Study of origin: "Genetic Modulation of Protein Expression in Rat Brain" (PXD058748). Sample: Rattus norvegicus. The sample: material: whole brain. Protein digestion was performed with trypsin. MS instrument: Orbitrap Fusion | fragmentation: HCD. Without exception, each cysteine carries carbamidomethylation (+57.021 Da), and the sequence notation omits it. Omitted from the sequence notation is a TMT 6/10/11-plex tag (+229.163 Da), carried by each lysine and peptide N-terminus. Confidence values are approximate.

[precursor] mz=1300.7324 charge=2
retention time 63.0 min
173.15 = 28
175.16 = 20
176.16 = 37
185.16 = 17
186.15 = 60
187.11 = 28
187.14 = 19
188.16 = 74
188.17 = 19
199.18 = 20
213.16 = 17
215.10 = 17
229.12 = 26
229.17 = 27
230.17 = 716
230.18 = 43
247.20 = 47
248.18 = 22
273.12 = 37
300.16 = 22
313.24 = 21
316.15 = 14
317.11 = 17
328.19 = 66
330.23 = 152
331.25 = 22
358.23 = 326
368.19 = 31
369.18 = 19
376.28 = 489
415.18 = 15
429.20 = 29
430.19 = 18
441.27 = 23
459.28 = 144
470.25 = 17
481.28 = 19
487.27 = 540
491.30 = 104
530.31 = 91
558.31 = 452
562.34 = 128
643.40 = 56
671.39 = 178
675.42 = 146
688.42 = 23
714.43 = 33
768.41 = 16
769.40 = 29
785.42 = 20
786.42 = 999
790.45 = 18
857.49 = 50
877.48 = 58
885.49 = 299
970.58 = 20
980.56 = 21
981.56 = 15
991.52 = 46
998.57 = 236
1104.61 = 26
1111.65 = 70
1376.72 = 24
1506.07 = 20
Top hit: QEAIDVLLLGNTLNSDLADK
ID confidence: firm
Modifications: only the fixed ones
Theoretical neutral mass: 2599.4474 Da
Mass error: +1.1 ppm
Share of listed intensity explained: 90%
Protein's organism: Rattus norvegicus
Observed mass: 2599.450 Da
Explained peaks: 185.16 -> int. VL-CO | 187.11 -> int. DV-CO | 213.16 -> int. VL | 215.10 -> int. DV | 229.12 -> int. ID | 230.17 -> cleaved tag | 273.12 -> int. GNT | 300.16 -> int. AID | 316.15 -> int. SDL | 317.11 -> int. NSD | 328.19 -> int. IDV | 330.23 -> a1+ | 358.23 -> b1+ | 376.28 -> y1+ | 415.18 -> int. DLAD | 429.20 -> int. EAID | 430.19 -> int. LNSD | 441.27 -> int. IDVL | 459.28 -> a2+ | 470.25 -> b2-NH3+ | 487.27 -> b2+ | 491.30 -> y2+ | 530.31 -> a3+ | 558.31 -> b3+ | 562.34 -> y3+ | 643.40 -> a4+ | 671.39 -> b4+ | 675.42 -> y4+ | 768.41 -> b5-H2O+ | 769.40 -> b5-NH3+ | 786.42 -> b5+ | 790.45 -> y5+ | 857.49 -> a6+ | 877.48 -> y6+ | 885.49 -> b6+ | 970.58 -> a7+ | 980.56 -> b7-H2O+ | 981.56 -> b7-NH3+ | 991.52 -> y7+ | 998.57 -> b7+ | 1104.61 -> y8+ | 1111.65 -> b8+ | 1376.72 -> y11+